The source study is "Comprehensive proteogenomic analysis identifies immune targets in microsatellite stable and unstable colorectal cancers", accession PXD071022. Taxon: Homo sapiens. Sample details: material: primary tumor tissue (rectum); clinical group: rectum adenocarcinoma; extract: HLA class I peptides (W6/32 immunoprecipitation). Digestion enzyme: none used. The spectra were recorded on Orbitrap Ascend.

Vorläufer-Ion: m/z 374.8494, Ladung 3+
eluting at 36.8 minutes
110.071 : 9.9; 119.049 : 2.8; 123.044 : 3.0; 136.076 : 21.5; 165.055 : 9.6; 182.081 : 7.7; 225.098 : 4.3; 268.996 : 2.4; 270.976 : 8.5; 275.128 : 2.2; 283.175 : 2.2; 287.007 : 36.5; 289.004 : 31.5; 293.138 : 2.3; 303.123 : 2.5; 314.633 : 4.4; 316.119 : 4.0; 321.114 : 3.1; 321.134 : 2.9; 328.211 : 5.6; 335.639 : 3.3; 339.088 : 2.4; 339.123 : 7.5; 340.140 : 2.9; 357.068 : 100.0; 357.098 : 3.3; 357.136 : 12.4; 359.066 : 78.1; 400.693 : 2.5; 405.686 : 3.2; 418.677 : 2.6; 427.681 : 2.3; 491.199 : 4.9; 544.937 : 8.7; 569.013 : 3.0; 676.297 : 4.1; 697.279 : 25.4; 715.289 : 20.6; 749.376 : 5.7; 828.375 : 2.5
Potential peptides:
* HSEHHSLLY (confidence 99%)
Intensity explained: 23%
From protein: Histone deacetylase 9 (HDAC9, Q9UKV0)
Residues: 694-702
Organism: Homo sapiens
Order not shown by the fragments: H1-S2, E3-H4
Fragment matches: {"110.071": "Imm-H", "136.076": "Imm-Y", "182.081": "y1", "225.098": "b2", "314.633": "b5^2", "405.686": "b7-H2O^2", "491.199": "b4", "697.279": "b6-H2O", "715.289": "b6", "828.375": "b7"}